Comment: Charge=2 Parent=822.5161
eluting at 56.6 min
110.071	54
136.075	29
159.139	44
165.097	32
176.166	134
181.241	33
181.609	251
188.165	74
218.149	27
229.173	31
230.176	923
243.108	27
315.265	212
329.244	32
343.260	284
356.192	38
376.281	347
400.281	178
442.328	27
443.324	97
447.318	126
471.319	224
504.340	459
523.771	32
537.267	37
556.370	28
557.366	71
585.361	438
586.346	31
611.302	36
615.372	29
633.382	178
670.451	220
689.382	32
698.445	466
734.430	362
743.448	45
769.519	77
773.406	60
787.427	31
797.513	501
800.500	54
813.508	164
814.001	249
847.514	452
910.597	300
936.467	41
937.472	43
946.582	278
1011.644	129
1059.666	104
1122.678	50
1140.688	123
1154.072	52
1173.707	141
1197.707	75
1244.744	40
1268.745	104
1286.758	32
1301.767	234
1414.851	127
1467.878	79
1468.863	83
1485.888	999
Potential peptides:
1) [+229.1629]-LGANLVLTEGAK[+229.1629] (very high)
Modifications: a TMT 6/10/11-plex tag on the N-terminus and a TMT 6/10/11-plex tag on K12 | Formula: C68[13C]8H132N16[15N]2O21 | Error: +9.3 ppm | Bonds covered: 11 of 11 | Organism: Escherichia coli | Termini: one end was not made by the enzyme | Residues whose order the peaks leave open: none
Explained peaks:
110.071	54 "?"
136.075	29 "?"
159.139	44 "?"
165.097	32 "?"
176.166	134 "?"
181.241	33 "?"
181.609	251 "?"
188.165	74 "?"
218.149	27 "?"
229.173	31 "?"
230.176	923 "?"
243.108	27 "int. GAN"
315.265	212 "a1"
329.244	32 "?"
343.260	284 "b1"
356.192	38 "?"
376.281	347 "y1"
400.281	178 "b2"
442.328	27 "?"
443.324	97 "a3"
447.318	126 "y2"
471.319	224 "b3"
504.340	459 "y3"
523.771	32 "?"
537.267	37 "?"
556.370	28 "?"
557.366	71 "a4"
585.361	438 "b4"
586.346	31 "?"
611.302	36 "?"
615.372	29 "y4-H2O"
633.382	178 "y4"
670.451	220 "a5"
689.382	32 "?"
698.445	466 "b5"
734.430	362 "y5"
743.448	45 "?"
769.519	77 "a6"
773.406	60 "?"
787.427	31 "?"
797.513	501 "b6"
800.500	54 "?"
813.508	164 "precursor-H2O²⁺"
814.001	249 "precursor-NH3²⁺"
847.514	452 "y6"
910.597	300 "b7"
936.467	41 "?"
937.472	43 "?"
946.582	278 "y7"
1011.644	129 "b8"
1059.666	104 "y8"
1122.678	50 "b9-H2O"
1140.688	123 "b9"
1154.072	52 "?"
1173.707	141 "y9"
1197.707	75 "b10"
1244.744	40 "y10"
1268.745	104 "b11"
1286.758	32 "?"
1301.767	234 "y11"
1414.851	127 "?"
1467.878	79 "?"
1468.863	83 "?"
1485.888	999 "?"

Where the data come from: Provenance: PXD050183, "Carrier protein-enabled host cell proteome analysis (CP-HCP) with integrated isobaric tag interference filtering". Species of origin: Escherichia coli. Recorded for this sample: strain: DH5-alpha; material: cell lysate digest; medium: LB broth. The protease here was trypsin. Run on Orbitrap Fusion, fragmented with HCD.